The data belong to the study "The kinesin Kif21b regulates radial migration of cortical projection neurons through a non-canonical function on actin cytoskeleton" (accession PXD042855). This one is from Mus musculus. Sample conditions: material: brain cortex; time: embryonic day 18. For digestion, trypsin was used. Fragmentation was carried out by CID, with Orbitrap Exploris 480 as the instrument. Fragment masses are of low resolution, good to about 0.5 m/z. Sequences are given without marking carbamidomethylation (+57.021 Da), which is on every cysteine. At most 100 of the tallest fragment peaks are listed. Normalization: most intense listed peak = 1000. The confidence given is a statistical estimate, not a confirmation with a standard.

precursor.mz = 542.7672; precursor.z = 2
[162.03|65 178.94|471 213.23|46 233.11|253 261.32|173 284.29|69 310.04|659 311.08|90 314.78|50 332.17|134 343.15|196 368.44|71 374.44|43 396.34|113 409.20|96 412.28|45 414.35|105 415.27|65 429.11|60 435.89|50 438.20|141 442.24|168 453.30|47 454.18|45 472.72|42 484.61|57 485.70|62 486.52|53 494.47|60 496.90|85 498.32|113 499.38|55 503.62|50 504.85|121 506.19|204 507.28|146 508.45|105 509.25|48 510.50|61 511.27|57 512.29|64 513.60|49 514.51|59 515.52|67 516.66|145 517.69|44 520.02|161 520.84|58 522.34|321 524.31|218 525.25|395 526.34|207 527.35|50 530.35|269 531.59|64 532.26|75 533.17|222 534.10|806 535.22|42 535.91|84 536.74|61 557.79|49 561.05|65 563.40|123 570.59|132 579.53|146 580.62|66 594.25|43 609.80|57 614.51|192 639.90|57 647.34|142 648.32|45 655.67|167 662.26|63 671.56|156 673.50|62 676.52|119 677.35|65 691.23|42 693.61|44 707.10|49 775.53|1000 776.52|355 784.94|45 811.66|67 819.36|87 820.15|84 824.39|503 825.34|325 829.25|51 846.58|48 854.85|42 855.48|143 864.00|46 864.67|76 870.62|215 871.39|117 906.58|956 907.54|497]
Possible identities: {"LTGHIGPVMC": "90%", "LTGHLGPVMC": "10%"}
These differ only by I and L, which have the same mass.
Modified residues: only the fixed ones; Calculated monoisotopic mass: 1083.5205 Da; Mass error: -0.6 ppm; Matched intensity: 41%; Cleavages seen: 5 of 9; Residues whose order the peaks leave open: L1-T2, G3-I5, P7-V8
Fragment assignments for the first candidate: 178.94 is y1; 310.04 is y2; 409.20 is y3 or b4; 506.19 is y4; 522.34 is b5; 534.10 is parent-H2O++; 563.40 is y5; 579.53 is b6; 580.62 is b6 M+1; 676.52 is b7 or y6; 775.53 is b8; 776.52 is b8 M+1; 870.62 is y8; 906.58 is b9; 907.54 is b9 M+1